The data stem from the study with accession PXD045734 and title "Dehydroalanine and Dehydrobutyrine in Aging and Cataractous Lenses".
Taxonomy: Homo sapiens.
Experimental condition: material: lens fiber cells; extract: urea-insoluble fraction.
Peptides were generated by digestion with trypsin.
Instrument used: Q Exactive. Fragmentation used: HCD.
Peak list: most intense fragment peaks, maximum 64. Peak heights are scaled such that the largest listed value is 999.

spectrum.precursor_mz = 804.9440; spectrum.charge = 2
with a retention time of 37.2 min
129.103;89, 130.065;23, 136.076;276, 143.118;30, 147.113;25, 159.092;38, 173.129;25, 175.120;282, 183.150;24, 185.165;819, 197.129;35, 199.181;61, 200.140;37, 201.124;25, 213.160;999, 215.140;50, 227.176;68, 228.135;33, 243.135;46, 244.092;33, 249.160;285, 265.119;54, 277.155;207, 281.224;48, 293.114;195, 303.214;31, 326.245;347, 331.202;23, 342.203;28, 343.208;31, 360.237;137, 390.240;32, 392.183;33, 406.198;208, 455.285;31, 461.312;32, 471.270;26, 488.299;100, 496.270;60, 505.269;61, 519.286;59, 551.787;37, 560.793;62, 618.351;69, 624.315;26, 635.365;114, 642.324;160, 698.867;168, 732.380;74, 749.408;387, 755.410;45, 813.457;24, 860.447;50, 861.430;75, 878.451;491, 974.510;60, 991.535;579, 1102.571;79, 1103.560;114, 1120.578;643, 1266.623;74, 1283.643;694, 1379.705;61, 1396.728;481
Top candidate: VILYELENFQGKR, 99%
PTMs: none
Elemental formula: C74H117N19O21
Error: +3.9 ppm
Share of listed intensity explained: 91%
Bond coverage: 12 of 12
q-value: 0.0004
Protein: Beta-crystallin B3 (CRYBB3, P26998)
Organism: Homo sapiens
Observed mass: 1607.873 Da
Residues the ladder does not order: none
Fragment matches: 213.16 is b2, 185.17 is a2, 1283.64 is y10, 1120.58 is y9, 991.54 is y8, 878.45 is y7, 1396.73 is y11, 749.41 is y6, 326.25 is b3, 249.16 is internal LY-28, 175.12 is y1, 136.08 is imm Y, 406.20 is internal LYE, 277.16 is internal LY, 293.11 is internal YE, 698.87 is y11^2+, 642.32 is y10^2+, 360.24 is y3, 635.37 is y5, 488.30 is y4, 1102.57 is y9-18, 861.43 is y7-17, 1266.62 is y10-17, 732.38 is y6-17, 618.35 is b5, 227.18 is internal IL, 560.79 is y9^2+, 1379.71 is y11-17, 199.18 is internal IL-28, 496.27 is y8^2+, 519.29 is internal ILYE, 265.12 is internal YE-28, 215.14 is internal EL-28, 860.45 is y7-18, 243.14 is internal EL, 755.41 is y12^2+, 551.79 is y9-18^2+, 244.09 is internal EN, 390.24 is internal ILY, 343.21 is y3-17, 303.21 is y2, 471.27 is y4-17